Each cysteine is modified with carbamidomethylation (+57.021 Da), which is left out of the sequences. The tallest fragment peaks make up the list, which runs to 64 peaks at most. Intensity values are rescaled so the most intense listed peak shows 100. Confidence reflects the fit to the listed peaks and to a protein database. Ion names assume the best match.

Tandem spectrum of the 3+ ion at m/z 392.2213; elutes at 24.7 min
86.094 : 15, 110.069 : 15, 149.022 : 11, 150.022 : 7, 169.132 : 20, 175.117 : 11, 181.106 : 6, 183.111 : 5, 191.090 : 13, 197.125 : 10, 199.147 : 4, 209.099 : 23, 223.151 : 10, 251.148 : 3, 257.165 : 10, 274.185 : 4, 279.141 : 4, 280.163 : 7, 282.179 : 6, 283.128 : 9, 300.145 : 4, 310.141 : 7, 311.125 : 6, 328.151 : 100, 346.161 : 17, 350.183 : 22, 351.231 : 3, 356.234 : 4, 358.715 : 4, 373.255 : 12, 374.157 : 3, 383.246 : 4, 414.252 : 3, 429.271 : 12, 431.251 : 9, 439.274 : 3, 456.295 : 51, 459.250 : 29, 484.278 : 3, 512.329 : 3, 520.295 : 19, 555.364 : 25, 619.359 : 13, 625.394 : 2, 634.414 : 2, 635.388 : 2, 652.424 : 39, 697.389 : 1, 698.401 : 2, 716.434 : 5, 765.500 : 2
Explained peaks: y1 +R = 175.117; y2 +V = 274.185; y3 +V = 373.255; y4 +M[Oxidation] = 520.295; y5 +V = 619.359; y6 +P = 716.434; y6^2 = 358.715; b2 +HA = 209.099; b3 +H = 346.161; b4 +I = 459.250; y2-NH3 = 257.165; y3-NH3 = 356.234; y4-CH4SO = 456.295; y5-CH4SO = 555.364; y6-NH3^2 = 350.183; y7-CH4SO = 765.500; b2-H2O = 191.090; b3-H2O = 328.151; a2 = 181.106; a4 = 431.251; internal-PV-CO = 169.132; internal-PV = 197.125; internal-VV = 199.147; internal-HI-CO = 223.151; internal-HI = 251.148; imm. L/I = 86.094; imm. H = 110.069
Possible sequences:
#1 HAHIPVM[Oxidation]VVR (99%)
PTMs: oxidation on M7 | Theoretical neutral mass: 1173.6441 Da | Mass error: -1.7 ppm | Intensity explained: 76% | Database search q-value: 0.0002

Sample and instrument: The digesting enzyme was trypsin.